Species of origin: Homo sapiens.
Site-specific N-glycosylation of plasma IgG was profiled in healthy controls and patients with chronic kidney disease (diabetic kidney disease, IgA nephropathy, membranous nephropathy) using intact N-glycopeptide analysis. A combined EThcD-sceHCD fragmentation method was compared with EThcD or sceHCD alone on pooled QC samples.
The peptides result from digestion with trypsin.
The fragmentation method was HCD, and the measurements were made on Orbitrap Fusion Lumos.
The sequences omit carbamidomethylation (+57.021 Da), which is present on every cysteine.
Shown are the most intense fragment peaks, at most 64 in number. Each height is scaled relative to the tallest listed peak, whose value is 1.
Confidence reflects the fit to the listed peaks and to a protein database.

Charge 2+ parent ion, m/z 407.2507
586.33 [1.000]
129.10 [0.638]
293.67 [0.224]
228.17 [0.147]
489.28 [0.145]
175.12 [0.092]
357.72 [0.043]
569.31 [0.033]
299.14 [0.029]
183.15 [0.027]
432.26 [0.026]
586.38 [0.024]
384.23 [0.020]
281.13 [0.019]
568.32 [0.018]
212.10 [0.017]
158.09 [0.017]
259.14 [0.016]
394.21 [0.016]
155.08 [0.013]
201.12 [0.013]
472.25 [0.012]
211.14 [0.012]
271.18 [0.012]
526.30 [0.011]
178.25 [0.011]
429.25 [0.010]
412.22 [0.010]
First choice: VKPGGSLR (99%)
Formula: C35H64N12O10 | Observed mass: 812.487 Da | Termini: one end was not made by the enzyme | Stretches of unproven order: G5-S6
Annotated peaks: {"586.33": "y6", "293.67": "y6^2", "228.17": "b2", "489.28": "y5", "175.12": "y1", "357.72": "y7^2", "569.31": "y6-17", "299.14": "internal-PGGS", "432.26": "y4", "568.32": "y6-18", "212.10": "internal-PGG", "158.09": "y1-17", "155.08": "internal-PG", "201.12": "internal-SL", "472.25": "y5-17", "211.14": "b2-17", "271.18": "y2-17", "526.30": "b6", "412.22": "internal-PGGSL"}